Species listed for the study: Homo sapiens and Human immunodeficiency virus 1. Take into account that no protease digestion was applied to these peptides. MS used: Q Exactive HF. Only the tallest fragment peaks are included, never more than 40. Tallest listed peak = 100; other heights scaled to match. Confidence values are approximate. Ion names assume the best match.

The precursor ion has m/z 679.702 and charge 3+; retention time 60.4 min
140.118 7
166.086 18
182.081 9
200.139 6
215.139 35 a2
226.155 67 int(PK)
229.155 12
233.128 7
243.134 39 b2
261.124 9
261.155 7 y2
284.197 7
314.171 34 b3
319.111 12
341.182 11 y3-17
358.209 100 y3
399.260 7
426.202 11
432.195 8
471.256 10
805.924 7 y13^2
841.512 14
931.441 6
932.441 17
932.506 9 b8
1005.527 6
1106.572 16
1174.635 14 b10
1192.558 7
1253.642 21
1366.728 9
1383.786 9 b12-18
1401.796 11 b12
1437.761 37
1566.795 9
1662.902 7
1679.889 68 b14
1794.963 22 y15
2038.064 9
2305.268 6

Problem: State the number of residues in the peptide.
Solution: The peptide has 17 residues.

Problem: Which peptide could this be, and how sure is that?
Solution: {"LEALFTKELEKVYDPKN": "confident"}